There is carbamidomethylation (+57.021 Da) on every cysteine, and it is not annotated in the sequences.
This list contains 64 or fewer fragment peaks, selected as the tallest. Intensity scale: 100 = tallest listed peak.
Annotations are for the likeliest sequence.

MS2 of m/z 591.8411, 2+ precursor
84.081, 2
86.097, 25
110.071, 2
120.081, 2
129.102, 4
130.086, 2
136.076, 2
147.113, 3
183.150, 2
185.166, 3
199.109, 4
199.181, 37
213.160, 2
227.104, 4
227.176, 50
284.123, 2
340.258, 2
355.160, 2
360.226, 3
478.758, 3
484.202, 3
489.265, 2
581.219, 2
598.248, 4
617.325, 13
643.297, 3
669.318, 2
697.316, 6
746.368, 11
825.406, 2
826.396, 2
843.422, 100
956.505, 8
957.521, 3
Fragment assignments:
ion	m/z
y1	147.11
y3	360.23
y4	489.27
y6	617.33
y7	746.37
y8	843.42
y9	956.51
y9^2+	478.76
b2	227.18
b3	340.26
y1-H2O	129.10
y1-NH3	130.09
y8-H2O	825.41
y8-NH3	826.40
a2	199.18
int. PE-CO	199.11
int. PE	227.10
int. PEG	284.12
int. PEGA	355.16
int. PEGAE	484.20
int. PEGAEN	598.25
Imm-K-NH3	84.08
Imm-L/I	86.10
Candidate: ILLPEGAENVK (99%)
Molecular formula: C53H91N13O17
Theoretical neutral mass: 1181.6656 Da
Explained intensity: 91%
Bond coverage: 7 of 10
Neutral mass: 1181.668 Da

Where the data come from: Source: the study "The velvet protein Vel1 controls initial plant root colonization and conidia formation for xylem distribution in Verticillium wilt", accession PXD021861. The material is from Verticillium dahliae JR2. Recorded for this sample: strain: JR2; material: mycelium; medium: potato dextrose medium; time: 72 h growth; extract: GFP-Trap affinity pull-down. The proteins were cleaved with trypsin. Instrument used: Q Exactive HF. Charge deconvolution was applied to those fragments whose charge was readable.